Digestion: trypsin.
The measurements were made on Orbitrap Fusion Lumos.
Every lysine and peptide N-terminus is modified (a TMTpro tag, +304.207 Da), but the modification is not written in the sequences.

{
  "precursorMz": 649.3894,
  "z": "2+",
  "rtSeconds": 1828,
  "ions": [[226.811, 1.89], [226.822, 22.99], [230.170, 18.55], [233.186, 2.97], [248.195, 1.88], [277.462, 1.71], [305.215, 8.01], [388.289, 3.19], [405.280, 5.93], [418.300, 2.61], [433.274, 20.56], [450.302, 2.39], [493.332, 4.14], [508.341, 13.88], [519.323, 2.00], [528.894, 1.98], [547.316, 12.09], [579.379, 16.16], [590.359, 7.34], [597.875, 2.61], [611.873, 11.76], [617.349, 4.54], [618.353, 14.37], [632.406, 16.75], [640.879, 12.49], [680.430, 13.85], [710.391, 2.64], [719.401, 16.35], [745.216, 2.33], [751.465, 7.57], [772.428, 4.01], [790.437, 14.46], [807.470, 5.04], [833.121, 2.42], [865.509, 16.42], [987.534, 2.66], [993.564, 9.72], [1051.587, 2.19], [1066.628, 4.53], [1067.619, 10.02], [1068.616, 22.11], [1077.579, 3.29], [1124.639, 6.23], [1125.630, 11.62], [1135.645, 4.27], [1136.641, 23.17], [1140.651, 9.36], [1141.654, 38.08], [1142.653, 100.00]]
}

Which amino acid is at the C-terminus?
Glycine, written G.

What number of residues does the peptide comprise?
A total of 7 residues.

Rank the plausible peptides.
QNATAKG, near certain, 99%

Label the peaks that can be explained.
305.215 is cleaved tag | 405.280 is a_1+ | 433.274 is b_1+ | 508.341 is y_2+ | 519.323 is a_2+ | 547.316 is b_2+ | 579.379 is y_3+ | 590.359 is a_3+ | 611.873 is b_6++ | 618.353 is b_3+ | 640.879 is prec-NH3++ | 680.430 is y_4+ | 719.401 is b_4+ | 751.465 is y_5+ | 772.428 is b_5-H2O+ | 790.437 is b_5+ | 865.509 is y_6+

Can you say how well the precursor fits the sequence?
Theoretical m/z 649.3896; mass error -0.3 ppm.

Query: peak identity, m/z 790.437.
The signal at m/z 790.437 corresponds to b_5+, namely the first 5 residues (QNATA), charge 1+.

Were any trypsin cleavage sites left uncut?
1: after K6.

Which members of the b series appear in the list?
b1, b2, b3, b4, b5 and b6.